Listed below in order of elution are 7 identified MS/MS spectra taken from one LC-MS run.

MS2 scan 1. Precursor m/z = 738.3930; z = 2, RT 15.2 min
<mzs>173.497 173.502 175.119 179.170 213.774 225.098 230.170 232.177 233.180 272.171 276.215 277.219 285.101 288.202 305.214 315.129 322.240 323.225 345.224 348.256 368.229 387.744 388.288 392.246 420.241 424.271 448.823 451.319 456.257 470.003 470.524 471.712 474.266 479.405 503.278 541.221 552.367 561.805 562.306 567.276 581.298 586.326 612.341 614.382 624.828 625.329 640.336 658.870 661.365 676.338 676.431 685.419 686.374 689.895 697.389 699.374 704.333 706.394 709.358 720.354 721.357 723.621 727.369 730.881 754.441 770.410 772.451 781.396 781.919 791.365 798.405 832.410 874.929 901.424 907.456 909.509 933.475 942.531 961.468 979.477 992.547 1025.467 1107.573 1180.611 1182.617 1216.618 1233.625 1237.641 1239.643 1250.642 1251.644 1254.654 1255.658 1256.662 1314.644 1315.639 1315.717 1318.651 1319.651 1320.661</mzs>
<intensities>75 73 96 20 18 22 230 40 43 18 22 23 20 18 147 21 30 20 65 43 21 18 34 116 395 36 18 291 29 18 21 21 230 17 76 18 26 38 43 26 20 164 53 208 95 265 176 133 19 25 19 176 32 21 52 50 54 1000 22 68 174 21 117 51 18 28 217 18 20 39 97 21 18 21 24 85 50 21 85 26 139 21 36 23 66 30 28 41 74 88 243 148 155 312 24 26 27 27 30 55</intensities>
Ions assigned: [(451.319, "y1 +K(+304.21)"), (614.382, "y2 +Y"), (685.419, "y3 +A"), (772.451, "y4 +S"), (909.509, "y5 +H"), (420.241, "b1 +(+304.21)-D"), (567.276, "b2 +M(+15.99)"), (704.333, "b3 +H"), (791.365, "b4 +S"), (1025.467, "b6 +AY"), (754.441, "y4-H2O"), (992.547, "y6-CH4SO"), (503.278, "b2-CH4SO"), (640.336, "b3-CH4SO"), (727.369, "b4-CH4SO"), (798.405, "b5-CH4SO"), (961.468, "b6-CH4SO"), (392.246, "a1"), (676.338, "a3"), (706.394, "p-CH4SO(2+)"), (305.214, "tag ion")]
Putative peptide: (+304.21)-DM(+15.99)HSAYK(+304.21), very strong
Molecular formula: C52[13C]14H104N12[15N]4O19S; Source protein: U1 small nuclear ribonucleoprotein 70 kDa (Snrnp70, F7FIU1); Precursor neutral mass: 1474.771 Da

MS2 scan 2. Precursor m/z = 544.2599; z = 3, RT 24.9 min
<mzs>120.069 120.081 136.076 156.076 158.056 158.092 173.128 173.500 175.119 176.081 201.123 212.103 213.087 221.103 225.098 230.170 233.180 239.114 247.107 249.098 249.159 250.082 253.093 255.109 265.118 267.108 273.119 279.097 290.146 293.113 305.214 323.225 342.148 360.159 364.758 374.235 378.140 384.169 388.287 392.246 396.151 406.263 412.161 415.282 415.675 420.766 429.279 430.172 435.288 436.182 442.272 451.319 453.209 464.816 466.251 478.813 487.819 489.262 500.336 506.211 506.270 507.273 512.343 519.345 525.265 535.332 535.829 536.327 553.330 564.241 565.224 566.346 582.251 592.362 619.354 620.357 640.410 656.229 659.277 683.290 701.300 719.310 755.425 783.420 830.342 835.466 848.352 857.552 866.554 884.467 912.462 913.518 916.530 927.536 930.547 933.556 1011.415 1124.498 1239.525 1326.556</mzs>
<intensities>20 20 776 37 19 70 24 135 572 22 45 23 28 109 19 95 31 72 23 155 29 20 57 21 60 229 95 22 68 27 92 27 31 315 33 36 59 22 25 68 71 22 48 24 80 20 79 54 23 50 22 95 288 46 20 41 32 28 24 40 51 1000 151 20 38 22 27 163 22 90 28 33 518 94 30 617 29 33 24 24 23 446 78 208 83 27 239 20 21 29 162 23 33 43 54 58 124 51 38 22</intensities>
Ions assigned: [(175.119, "y1 +R"), (290.146, "y2 +D"), (453.209, "y3 +Y"), (582.251, "y4 +E"), (719.310, "y5 +H"), (360.159, "y5(2+)"), (848.352, "y6 +E"), (1011.415, "y7 +Y"), (506.211, "y7(2+)"), (1124.498, "y8 +L"), (1239.525, "y9 +D"), (392.246, "b1 +(+304.21)-S"), (507.273, "b2 +D"), (620.357, "b3 +L"), (783.420, "b4 +Y"), (912.462, "b5 +E"), (525.265, "b6(2+) +H"), (158.092, "y1-NH3"), (273.119, "y2-NH3"), (436.182, "y3-NH3"), (564.241, "y4-H2O"), (565.224, "y4-NH3"), (701.300, "y5-H2O"), (830.342, "y6-H2O"), (415.675, "y6-H2O(2+)"), (489.262, "b2-H2O"), (592.362, "a3"), (755.425, "a4"), (884.467, "a5"), (239.114, "internal EH-CO"), (249.098, "internal EH-H2O"), (265.118, "internal YE-CO"), (267.108, "internal EH"), (279.097, "internal YD"), (293.113, "internal YE"), (378.140, "internal EHE-H2O"), (396.151, "internal EHE"), (412.161, "internal YEH-H2O"), (430.172, "internal YEH"), (136.076, "immonium Y"), (305.214, "tag ion")]
Putative peptide: (+304.21)-SDLYEHEYDR, very strong
Molecular formula: C65[13C]7H104N16[15N]2O25; Source protein: Protein SON (Son, F1MAQ7); Precursor neutral mass: 1629.758 Da

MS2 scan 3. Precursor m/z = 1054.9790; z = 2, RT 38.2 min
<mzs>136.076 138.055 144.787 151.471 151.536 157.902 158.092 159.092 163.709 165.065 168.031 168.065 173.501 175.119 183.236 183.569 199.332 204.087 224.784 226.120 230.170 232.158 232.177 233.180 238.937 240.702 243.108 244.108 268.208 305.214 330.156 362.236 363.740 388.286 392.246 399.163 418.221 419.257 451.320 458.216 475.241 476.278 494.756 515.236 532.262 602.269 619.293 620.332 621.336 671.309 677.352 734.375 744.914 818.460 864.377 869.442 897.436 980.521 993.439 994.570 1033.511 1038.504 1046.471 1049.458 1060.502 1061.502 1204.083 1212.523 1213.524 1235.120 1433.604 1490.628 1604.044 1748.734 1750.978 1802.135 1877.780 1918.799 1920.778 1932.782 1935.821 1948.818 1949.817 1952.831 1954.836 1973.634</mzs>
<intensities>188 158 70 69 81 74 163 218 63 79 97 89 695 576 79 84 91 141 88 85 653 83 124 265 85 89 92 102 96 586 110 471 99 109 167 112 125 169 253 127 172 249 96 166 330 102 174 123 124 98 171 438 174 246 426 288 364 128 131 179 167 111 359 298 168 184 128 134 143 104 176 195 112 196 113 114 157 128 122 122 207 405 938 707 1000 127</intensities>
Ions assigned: [(175.119, "y1 +R"), (418.221, "y3 +GW"), (475.241, "y4 +G"), (532.262, "y5 +G"), (619.293, "y6 +S"), (864.377, "y9 +GGM"), (1049.458, "y11 +GQ"), (1212.523, "y12 +Y"), (362.236, "b1 +(+304.21)-G"), (419.257, "b2 +G"), (476.278, "b3 +G"), (620.332, "b5 +GS"), (677.352, "b6 +G"), (734.375, "b7 +G"), (897.436, "b8 +Y"), (1060.502, "b9 +Y"), (158.092, "y1-NH3"), (458.216, "y4-NH3"), (515.236, "y5-NH3"), (602.269, "y6-NH3"), (869.442, "a8"), (1046.471, "p-NH3(2+)"), (243.108, "internal GQG"), (136.076, "immonium Y"), (159.092, "immonium W"), (305.214, "tag ion"), (1061.502, "b9 isotope"), (1213.524, "y12 isotope")]
Putative peptide: (+304.21)-GGGGSGGYYGQGGMSGGGWR, very strong
Molecular formula: C83[13C]7H130N26[15N]2O29S; Precursor neutral mass: 2107.943 Da

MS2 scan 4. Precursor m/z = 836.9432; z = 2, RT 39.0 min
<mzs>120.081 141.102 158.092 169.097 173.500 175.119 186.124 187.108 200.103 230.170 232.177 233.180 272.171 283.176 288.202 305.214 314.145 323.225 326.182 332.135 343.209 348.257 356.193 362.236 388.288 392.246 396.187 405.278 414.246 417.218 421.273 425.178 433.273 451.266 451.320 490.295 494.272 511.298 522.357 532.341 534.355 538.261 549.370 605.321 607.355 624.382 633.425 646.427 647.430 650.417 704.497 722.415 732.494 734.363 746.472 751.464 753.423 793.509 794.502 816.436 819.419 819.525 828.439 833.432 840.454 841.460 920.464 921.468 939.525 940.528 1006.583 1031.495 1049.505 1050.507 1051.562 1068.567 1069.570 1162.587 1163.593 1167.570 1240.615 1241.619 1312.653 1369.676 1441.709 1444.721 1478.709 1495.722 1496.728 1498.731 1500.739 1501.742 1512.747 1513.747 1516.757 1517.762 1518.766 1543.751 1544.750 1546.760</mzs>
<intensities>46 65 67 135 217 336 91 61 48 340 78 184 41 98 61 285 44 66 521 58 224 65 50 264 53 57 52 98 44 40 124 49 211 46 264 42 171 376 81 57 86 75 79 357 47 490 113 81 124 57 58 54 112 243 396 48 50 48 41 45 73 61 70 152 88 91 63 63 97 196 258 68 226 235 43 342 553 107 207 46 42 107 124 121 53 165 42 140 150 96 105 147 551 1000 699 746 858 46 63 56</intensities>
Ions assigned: [(175.119, "y1 +R"), (343.209, "y3 +PA"), (414.246, "y4 +A"), (511.298, "y5 +P"), (624.382, "y6 +L"), (753.423, "y7 +E"), (840.454, "y8 +S"), (939.525, "y9 +V"), (1068.567, "y10 +E"), (1240.615, "y12 +GD"), (362.236, "b1 +(+304.21)-G"), (433.273, "b2 +A"), (490.295, "b3 +G"), (605.321, "b4 +D"), (734.363, "b5 +E"), (833.432, "b6 +V"), (920.464, "b7 +S"), (1049.505, "b8 +E"), (1162.587, "b9 +L"), (158.092, "y1-NH3"), (326.182, "y3-NH3"), (494.272, "y5-NH3"), (607.355, "y6-NH3"), (1031.495, "b8-H2O"), (405.278, "a2"), (305.214, "tag ion"), (841.460, "y8 isotope"), (921.468, "b7 isotope"), (1050.507, "b8 isotope")]
Putative peptide: (+304.21)-GAGDEVSELPAPAR, very strong
Molecular formula: C65[13C]7H118N18[15N]2O25; Source protein: CACN subunit beta associated regulatory protein (Cbarp, F1MAS1); Precursor neutral mass: 1671.872 Da

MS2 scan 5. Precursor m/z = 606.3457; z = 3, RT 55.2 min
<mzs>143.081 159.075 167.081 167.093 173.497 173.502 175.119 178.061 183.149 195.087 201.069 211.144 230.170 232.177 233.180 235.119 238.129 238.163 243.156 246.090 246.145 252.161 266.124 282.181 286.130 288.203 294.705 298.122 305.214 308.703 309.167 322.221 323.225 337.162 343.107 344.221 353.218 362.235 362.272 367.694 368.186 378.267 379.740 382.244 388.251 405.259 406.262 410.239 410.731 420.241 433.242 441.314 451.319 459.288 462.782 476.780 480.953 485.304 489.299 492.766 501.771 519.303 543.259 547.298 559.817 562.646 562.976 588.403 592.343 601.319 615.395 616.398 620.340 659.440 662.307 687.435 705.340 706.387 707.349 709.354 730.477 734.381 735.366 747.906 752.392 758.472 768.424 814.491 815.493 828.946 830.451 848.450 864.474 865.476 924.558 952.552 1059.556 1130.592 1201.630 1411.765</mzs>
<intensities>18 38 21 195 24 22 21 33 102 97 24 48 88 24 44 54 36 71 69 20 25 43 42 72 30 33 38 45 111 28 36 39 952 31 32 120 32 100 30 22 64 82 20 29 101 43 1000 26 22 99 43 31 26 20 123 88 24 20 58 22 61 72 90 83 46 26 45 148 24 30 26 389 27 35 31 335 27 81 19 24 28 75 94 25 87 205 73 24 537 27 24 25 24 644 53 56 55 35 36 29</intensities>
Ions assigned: [(175.119, "y1 +R"), (288.203, "y2 +L"), (476.780, "y8(2+)"), (362.235, "b1 +(+304.21)-G"), (865.476, "b6"), (501.771, "b7(2+) +H"), (1059.556, "b8 +G"), (492.766, "b7-H2O(2+)"), (305.214, "tag ion")]
Putative peptide: (+304.21)-GLM(+15.99)GSVHGLSRNLR, strong
Molecular formula: C70[13C]7H134N24[15N]2O22S; Source protein: Zinc fingers and homeoboxes protein 3 (Zhx3, A0A0G2K4X5); Precursor neutral mass: 1816.015 Da

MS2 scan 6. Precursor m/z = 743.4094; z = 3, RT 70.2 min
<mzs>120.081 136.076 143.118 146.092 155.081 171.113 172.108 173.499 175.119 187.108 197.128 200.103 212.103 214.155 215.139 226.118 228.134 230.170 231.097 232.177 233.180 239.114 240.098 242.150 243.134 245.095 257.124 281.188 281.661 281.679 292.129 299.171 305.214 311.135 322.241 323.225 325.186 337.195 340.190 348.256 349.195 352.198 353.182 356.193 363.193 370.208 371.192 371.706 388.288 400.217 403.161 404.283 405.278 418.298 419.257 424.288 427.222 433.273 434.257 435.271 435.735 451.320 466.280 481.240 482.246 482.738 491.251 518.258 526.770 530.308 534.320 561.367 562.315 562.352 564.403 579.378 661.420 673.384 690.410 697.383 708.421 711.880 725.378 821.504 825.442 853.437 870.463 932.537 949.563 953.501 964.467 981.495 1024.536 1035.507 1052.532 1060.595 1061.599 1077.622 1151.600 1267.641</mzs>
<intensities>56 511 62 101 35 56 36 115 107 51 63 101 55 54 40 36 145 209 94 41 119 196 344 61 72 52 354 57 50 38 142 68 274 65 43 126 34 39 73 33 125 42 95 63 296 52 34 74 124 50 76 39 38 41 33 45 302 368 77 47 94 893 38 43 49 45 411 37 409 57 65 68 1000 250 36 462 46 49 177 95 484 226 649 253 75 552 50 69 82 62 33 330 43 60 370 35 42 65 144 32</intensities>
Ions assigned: [(451.320, "y1 +K(+304.21)"), (579.378, "y2 +Q"), (708.421, "y3 +E"), (821.504, "y4 +L"), (949.563, "y5 +Q"), (1077.622, "y6 +Q"), (433.273, "b1 +(+304.21)-Q"), (562.315, "b2 +E"), (725.378, "b3 +Y"), (853.437, "b4 +Q"), (981.495, "b5 +Q"), (1052.532, "b6 +A"), (1151.600, "b7 +V"), (561.367, "y2-H2O"), (562.352, "y2-NH3"), (281.679, "y2-NH3(2+)"), (690.410, "y3-H2O"), (932.537, "y5-NH3"), (466.280, "y5-H2O(2+)"), (1060.595, "y6-NH3"), (530.308, "y6-H2O(2+)"), (825.442, "y11-NH3(2+)"), (964.467, "b5-NH3"), (1035.507, "b6-NH3"), (405.278, "a1"), (534.320, "a2"), (697.383, "a3"), (953.501, "a5"), (1024.536, "a6"), (143.118, "internal AV-CO"), (171.113, "internal AV"), (172.108, "internal QA-CO"), (200.103, "internal QA"), (214.155, "internal QL-CO"), (215.139, "internal LE-CO"), (228.134, "internal VQ"), (242.150, "internal QL"), (243.134, "internal LE"), (257.124, "internal QQ"), (292.129, "internal YQ"), (299.171, "internal QAV"), (353.182, "internal QLE-H2O"), (356.193, "internal VQQ"), (370.208, "internal QQL"), (371.192, "internal QLE"), (136.076, "immonium Y"), (305.214, "tag ion"), (1061.599, "y6-NH3 isotope")]
Putative peptide: (+304.21)-QEYQQAVQQLEQK(+304.21), very strong
Molecular formula: C85[13C]14H160N22[15N]4O31; Source protein: Nucleobindin-2 (Nucb2, Q9JI85); Precursor neutral mass: 2227.206 Da

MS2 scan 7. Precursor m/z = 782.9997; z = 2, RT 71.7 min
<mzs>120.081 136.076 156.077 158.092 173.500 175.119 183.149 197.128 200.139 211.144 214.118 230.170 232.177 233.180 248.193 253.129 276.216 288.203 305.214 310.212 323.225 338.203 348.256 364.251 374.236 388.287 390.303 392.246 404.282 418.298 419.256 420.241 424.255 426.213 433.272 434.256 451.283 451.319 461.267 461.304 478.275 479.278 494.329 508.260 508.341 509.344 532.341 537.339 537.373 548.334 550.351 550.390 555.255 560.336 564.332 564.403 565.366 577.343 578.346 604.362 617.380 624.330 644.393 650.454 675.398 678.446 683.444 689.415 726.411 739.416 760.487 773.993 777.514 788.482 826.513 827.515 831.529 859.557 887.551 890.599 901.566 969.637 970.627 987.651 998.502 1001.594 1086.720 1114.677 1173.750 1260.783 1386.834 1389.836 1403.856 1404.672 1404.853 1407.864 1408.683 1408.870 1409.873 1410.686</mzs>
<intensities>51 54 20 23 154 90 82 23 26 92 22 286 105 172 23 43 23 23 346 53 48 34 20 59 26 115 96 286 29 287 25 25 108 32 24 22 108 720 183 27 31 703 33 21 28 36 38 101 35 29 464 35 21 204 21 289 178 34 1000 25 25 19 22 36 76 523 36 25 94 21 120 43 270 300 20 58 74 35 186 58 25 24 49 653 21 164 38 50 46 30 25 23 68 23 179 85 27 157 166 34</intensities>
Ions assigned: [(451.319, "y1 +K(+304.21)"), (564.403, "y2 +L"), (678.446, "y3 +N"), (777.514, "y4 +V"), (890.599, "y5 +I"), (987.651, "y6 +P"), (494.329, "y6(2+)"), (1086.720, "y7 +V"), (1173.750, "y8 +S"), (392.246, "b1 +(+304.21)-S"), (479.278, "b2 +S"), (578.346, "b3 +V"), (675.398, "b4 +P"), (788.482, "b5 +I"), (887.551, "b6 +V"), (1001.594, "b7 +N"), (1114.677, "b8 +L"), (760.487, "y4-NH3"), (970.627, "y6-NH3"), (461.267, "b2-H2O"), (560.336, "b3-H2O"), (364.251, "a1"), (451.283, "a2"), (550.351, "a3"), (859.557, "a6"), (773.993, "p-H2O(2+)"), (183.149, "internal PI-CO"), (197.128, "internal VP"), (211.144, "internal PI"), (214.118, "internal VN"), (310.212, "internal VPI"), (424.255, "internal PIVN"), (537.339, "internal PIVNL"), (305.214, "tag ion")]
Putative peptide: (+304.21)-SSVPIVNLK(+304.21), very strong
Molecular formula: C59[13C]14H127N13[15N]4O19; Precursor neutral mass: 1563.985 Da

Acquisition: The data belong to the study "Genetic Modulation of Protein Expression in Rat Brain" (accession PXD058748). Species: Rattus norvegicus. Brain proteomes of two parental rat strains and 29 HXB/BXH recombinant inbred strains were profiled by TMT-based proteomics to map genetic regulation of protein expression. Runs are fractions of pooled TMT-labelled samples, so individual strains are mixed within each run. The sample: material: whole brain. Protein cleavage by trypsin. The spectra come from Orbitrap Fusion, and fragmentation was by HCD.